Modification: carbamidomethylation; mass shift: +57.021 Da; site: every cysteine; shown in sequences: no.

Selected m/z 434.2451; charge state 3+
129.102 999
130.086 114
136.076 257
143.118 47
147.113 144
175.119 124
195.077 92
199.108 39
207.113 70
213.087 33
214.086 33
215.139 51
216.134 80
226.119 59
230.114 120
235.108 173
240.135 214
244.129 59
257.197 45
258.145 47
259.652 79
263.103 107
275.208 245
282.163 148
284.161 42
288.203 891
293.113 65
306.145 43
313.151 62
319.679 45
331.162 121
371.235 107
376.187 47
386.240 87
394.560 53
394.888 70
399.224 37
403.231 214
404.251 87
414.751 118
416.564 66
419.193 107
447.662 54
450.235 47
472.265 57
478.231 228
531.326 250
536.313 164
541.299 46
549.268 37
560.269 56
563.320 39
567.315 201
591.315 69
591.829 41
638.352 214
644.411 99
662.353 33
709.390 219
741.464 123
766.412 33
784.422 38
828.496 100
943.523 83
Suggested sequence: TQKDSPLKDLR
Certainty: confident, 99%
Runners-up: n/a
Monoisotopic mass: 1299.7147 Da; Backbone bonds with an ion: 9 of 10; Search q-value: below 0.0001; Protein: Hydrogenase-4 component G, large subunit (hyfG, A0AA86ANG5); Location: 569-579; Protein's organism: Sulfurospirillum multivorans; Measured neutral mass: 1299.713 Da; Residues the ladder does not order: T1-Q2
Fragment matches: 175.119 y1; 288.203 y2; 403.231 y3; 531.326 y4; 644.411 y5; 741.464 y6; 371.235 y6++; 828.496 y7; 414.751 y7++; 943.523 y8; 472.265 y8++; 536.313 y9++; 230.114 b2; 560.269 b5; 591.829 y10-NH3++; 213.087 b2-NH3
Probably mixed in: SKDFIAAYEKK, charge 3, m/z 433.90; its peaks: 147.113 y1; 216.134 b2; 275.208 y2; 331.162 b3; 404.251 y3; 478.231 b4; 567.315 y4; 591.315 b5; 638.352 y5; 662.353 b6; 709.390 y6

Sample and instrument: Species listed for the study: Sulfurospirillum multivorans and Sulfurospirillum cavolei NBRC 109482. Proteins were proteolysed with trypsin. Instrument: Orbitrap Fusion; fragmentation: HCD.